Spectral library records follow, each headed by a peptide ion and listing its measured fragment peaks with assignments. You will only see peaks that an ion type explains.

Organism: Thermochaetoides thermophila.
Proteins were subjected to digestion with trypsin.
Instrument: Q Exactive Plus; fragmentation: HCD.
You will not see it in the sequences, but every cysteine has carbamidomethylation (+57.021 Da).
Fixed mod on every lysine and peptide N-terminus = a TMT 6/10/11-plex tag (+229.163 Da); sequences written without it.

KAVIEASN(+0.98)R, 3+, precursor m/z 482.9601
BEGIN PEAKS
(175.118,100) <y1>
(500.333,70) <b5²⁺>
(636.880,57) <b8²⁺>
(230.170,52) <tag ion>
(379.269,48) <b3²⁺>
(535.851,34) <b6²⁺>
(329.735,26) <b2²⁺>
(690.340,24) <y6>
(435.811,23) <b4²⁺>
(272.134,23) <y2-H2O>
(579.367,21) <b7²⁺>
(448.214,21) <y4>
(290.145,17) <y2>
(577.256,17) <y5>
(860.447,15) <y8>
(158.092,14) <y1-NH3>
(476.957,13) <precursor-H2O³⁺>
(294.217,12) <b1²⁺>
(789.408,12) <y7>
(112.087,11) <immonium R-NH3>
(273.118,7) <y2-NH3>
(627.876,6) <b8-H2O²⁺>
(377.176,6) <y3>
END PEAKS
Confidence: 99%